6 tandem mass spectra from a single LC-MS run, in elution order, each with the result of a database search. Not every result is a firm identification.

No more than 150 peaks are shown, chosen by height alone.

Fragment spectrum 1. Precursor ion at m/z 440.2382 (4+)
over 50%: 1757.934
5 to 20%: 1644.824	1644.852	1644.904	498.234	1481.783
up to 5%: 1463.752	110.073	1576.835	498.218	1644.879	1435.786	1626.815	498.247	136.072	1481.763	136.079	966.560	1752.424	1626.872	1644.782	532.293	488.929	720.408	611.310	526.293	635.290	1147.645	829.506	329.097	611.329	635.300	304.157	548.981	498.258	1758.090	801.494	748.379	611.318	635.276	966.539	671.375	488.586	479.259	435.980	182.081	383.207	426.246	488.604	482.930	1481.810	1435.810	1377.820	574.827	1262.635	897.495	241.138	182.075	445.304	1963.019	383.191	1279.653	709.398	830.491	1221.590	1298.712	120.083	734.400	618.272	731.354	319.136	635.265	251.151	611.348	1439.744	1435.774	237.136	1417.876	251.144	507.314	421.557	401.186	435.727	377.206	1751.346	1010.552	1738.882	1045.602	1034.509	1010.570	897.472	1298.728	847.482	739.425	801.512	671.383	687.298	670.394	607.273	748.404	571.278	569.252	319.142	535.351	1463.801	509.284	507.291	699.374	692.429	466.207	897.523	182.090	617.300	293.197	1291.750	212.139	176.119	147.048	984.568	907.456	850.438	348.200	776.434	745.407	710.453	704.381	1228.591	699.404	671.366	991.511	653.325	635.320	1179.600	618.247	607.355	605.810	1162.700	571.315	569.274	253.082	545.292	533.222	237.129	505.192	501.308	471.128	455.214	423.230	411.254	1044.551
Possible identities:
#1 LPREDHLFRKFHY, strong
Backbone bonds with an ion: 8 of 12
Species: Homo sapiens
Fragment annotation: 182.081 is y1 | 319.142 is y2 | 466.207 is y3 | 897.472 is y6 | 1010.570 is y7 | 1147.645 is y8 | 383.207 is y8^3 | 1262.635 is y9 | 421.557 is y9^3 | 1644.852 is y12 | 611.318 is b5 | 748.379 is b6 | 720.408 is b11^2 | 1576.835 is b12 | 526.293 is b12^3 | 1626.815 is y12-18 | 479.259 is b4-17 | 731.354 is b6-17 | 991.511 is b8-17 | 435.727 is prec-18^4 | 435.980 is prec-17^4 | 1757.934 is prec | 110.073 is H immonium | 120.083 is F immonium | 136.079 is Y immonium

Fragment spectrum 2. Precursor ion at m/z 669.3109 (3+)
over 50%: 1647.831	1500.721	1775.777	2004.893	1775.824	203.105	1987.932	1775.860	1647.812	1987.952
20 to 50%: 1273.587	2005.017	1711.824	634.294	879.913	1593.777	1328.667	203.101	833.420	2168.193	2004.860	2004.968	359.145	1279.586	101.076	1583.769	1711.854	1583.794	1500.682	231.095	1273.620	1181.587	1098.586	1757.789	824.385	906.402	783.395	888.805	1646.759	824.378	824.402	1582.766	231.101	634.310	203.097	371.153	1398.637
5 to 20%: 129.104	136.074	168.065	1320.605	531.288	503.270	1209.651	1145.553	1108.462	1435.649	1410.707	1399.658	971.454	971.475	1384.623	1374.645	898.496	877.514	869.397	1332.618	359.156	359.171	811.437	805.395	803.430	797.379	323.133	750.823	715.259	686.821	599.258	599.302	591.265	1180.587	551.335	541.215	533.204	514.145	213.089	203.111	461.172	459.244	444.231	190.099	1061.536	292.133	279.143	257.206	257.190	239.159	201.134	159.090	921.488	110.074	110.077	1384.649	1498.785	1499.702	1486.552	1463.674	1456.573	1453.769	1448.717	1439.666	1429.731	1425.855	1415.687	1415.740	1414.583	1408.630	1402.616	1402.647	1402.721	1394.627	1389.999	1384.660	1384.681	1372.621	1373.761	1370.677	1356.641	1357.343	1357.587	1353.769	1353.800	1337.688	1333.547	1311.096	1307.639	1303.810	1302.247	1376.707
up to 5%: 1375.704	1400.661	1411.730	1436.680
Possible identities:
#1 TEQFTAM[Oxidation]RDLYMKNGQG, very strong
Backbone bonds with an ion: 8 of 16
Fragment annotation: 503.270 is y5 | 634.294 is y6 | 797.379 is y7 | 1181.587 is y10 | 1399.658 is y12 | 1500.682 is y13 | 750.823 is y13^2 | 1647.812 is y14 | 824.385 is y14^2 | 1775.824 is y15 | 231.095 is b2 | 359.156 is b3 | 1372.621 is b11 | 686.821 is b11^2 | 1436.680 is y13-64 | 1583.769 is y14-64 | 1711.824 is y15-64 | 1757.789 is y15-18 | 879.913 is y15-17^2 | 213.089 is b2-18 | 1145.553 is b10-64 | 1439.666 is b12-64 | 203.101 is a2 | 136.074 is Y immonium | 1400.661 is y12 M+1

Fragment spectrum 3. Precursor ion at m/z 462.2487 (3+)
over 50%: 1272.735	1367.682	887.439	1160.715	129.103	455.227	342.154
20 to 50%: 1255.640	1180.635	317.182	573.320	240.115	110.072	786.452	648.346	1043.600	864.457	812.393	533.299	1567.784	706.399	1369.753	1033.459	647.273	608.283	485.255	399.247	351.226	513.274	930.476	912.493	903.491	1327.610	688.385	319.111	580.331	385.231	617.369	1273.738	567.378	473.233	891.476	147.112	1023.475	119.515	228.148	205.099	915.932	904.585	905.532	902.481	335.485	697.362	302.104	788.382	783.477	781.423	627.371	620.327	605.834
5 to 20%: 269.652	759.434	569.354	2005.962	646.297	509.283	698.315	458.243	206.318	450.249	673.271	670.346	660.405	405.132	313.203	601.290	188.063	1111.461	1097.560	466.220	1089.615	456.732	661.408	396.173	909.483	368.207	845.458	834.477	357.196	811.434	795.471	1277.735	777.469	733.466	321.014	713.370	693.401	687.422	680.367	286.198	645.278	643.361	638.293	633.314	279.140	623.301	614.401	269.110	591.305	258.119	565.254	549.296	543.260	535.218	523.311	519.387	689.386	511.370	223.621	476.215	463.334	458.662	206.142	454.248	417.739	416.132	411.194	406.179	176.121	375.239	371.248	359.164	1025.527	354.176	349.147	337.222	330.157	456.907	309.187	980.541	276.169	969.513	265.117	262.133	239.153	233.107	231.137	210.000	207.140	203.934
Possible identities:
#1 SVTQGTHTTPVTR, moderate
#2 KQKTSDELLHW, very weak
More than one sequence is compatible with the scan.
Fragment annotation (first sequence): 276.169 is y2 | 375.239 is y3 | 573.320 is y5 | 811.434 is y7 | 912.493 is y8 | 456.732 is y8^2 | 969.513 is y9 | 485.255 is y9^2 | 1097.560 is y10 | 549.296 is y10^2 | 473.233 is b5 | 812.393 is b8 | 1180.635 is y11-18 | 591.305 is y11-17^2 | 455.227 is b5-18 | 110.072 is H immonium

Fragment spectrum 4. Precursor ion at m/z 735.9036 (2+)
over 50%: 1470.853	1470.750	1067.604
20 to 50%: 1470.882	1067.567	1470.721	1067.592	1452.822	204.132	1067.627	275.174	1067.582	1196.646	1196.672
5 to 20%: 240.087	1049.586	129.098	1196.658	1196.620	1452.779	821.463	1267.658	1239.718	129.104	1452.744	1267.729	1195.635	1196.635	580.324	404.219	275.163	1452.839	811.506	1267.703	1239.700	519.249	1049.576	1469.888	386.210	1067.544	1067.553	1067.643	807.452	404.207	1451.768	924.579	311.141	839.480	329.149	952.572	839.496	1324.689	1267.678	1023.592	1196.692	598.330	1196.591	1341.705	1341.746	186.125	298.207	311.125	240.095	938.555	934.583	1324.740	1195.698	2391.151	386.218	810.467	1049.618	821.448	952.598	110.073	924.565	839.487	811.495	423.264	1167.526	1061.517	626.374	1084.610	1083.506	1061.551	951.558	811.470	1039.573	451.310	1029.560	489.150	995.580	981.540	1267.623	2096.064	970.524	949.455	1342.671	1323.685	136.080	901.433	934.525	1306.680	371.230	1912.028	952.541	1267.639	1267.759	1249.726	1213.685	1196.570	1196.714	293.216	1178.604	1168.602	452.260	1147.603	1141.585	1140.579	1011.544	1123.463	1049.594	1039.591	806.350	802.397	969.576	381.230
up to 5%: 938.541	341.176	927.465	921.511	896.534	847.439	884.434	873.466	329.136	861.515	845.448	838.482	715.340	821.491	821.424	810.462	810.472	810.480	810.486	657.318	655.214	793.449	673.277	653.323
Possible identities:
#1 EQAIRQILDEAGK, very strong
Backbone bonds with an ion: 11 of 12
Species: Homo sapiens
Fragment annotation: 204.132 is y2 | 275.174 is y3 | 404.219 is y4 | 519.249 is y5 | 873.466 is y8 | 1029.560 is y9 | 1213.685 is y11 | 1341.746 is y12 | 329.149 is b3 | 598.330 is b5 | 839.480 is b7 | 952.572 is b8 | 1067.582 is b9 | 1196.620 is b10 | 1267.658 is b11 | 1324.689 is b12 | 129.104 is y1-18 | 186.125 is y2-18 | 386.210 is y4-18 | 1011.544 is y9-18 | 1195.698 is y11-18 | 1196.658 is y11-17 | 1323.685 is y12-18 | 1324.740 is y12-17 | 240.095 is b2-18 | 311.141 is b3-18 | 580.324 is b5-18 | 821.463 is b7-18 | 934.525 is b8-18 | 1049.576 is b9-18 | 1178.604 is b10-18 | 1306.680 is b12-18 | 811.470 is a7 | 924.565 is a8 | 1039.591 is a9

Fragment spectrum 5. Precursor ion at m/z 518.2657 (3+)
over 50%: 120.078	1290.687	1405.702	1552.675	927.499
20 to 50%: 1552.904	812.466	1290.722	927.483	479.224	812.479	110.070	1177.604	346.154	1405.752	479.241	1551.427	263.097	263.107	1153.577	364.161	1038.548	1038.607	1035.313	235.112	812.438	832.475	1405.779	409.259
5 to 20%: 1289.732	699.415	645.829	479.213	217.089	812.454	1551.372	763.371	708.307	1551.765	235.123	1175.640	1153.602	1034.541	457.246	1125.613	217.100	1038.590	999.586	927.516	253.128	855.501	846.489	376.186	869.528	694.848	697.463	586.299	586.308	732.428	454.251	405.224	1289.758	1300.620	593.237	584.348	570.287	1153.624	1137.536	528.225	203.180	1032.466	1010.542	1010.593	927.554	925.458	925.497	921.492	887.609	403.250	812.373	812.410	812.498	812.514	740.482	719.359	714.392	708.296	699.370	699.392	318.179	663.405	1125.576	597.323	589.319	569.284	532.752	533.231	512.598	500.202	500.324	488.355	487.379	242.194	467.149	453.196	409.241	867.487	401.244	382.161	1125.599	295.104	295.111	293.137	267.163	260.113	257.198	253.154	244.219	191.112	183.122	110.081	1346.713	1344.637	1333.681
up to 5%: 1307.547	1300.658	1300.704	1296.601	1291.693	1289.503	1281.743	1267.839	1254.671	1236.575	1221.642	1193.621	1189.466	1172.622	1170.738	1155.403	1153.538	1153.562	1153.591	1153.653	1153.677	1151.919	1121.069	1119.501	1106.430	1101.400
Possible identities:
#1 FDLIRSINDPEHP, very strong
Backbone bonds with an ion: 10 of 12
Species: Homo sapiens
Fragment annotation: 253.128 is y2 | 382.161 is y3 | 479.224 is y4 | 708.296 is y6 | 532.752 is y9^2 | 1177.604 is y10 | 589.319 is y10^2 | 1290.687 is y11 | 645.829 is y11^2 | 1405.702 is y12 | 263.107 is b2 | 376.186 is b3 | 732.428 is b6 | 586.308 is b10^2 | 1300.620 is b11 | 719.359 is b12^2 | 235.123 is y2-18 | 364.161 is y3-18 | 694.848 is y12-17^2 | 714.392 is b6-18 | 1153.602 is b10-18 | 235.112 is a2 | 512.598 is prec-17^3 | 110.070 is H immonium | 120.078 is F immonium | 1291.693 is y11 M+1

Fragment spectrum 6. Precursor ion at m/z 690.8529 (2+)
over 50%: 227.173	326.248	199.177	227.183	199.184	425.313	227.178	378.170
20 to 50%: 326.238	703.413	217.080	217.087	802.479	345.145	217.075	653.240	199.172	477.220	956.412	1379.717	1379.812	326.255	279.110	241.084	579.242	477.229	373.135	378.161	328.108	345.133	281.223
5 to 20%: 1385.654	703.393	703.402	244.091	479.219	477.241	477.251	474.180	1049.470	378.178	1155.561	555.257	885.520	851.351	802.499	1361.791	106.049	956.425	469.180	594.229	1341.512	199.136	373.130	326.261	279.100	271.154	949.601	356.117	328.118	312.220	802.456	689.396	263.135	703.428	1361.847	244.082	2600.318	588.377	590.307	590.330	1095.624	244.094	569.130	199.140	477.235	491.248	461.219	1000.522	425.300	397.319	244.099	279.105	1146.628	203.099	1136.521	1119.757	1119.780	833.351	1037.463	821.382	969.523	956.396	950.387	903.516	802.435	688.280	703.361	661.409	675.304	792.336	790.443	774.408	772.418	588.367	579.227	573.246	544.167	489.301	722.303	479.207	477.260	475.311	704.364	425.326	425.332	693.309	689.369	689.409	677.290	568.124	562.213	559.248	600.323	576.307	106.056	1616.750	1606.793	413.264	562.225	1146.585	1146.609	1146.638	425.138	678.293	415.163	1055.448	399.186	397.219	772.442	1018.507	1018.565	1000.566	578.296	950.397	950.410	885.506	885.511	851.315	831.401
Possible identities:
#1 IIVVYDVTDQES, very strong
Backbone bonds with an ion: 10 of 11
Fragment annotation: 106.049 is y1 | 579.242 is y5 | 956.396 is y8 | 1055.448 is y9 | 227.173 is b2 | 326.248 is b3 | 425.313 is b4 | 588.377 is b5 | 703.402 is b6 | 802.479 is b7 | 903.516 is b8 | 1018.565 is b9 | 1146.628 is b10 | 217.080 is y2-18 | 345.145 is y3-18 | 562.213 is y5-17 | 1037.463 is y9-18 | 1136.521 is y10-18 | 885.520 is b8-18 | 1000.522 is b9-18 | 199.177 is a2 | 397.319 is a4 | 373.135 is DQE internal | 378.170 is VYD internal | 474.180 is TDQE internal | 477.235 is VVYD internal | 479.219 is YDVT internal

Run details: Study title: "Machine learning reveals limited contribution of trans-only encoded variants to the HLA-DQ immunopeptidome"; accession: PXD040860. This sample is of Homo sapiens origin. The sample: run type: fraction series; strain: IHW09063; material: HLA-homozygous B lymphoblastoid cells; medium: RPMI with 15% fetal bovine serum and sodium pyruvate; extract: HLA-DQ-bound peptides (SPVL3 antibody affinity eluate); fraction: RP-HPLC fraction 21. Was there a digestion step? No, the peptides were measured without protease treatment. Acquisition was done on TripleTOF 5600.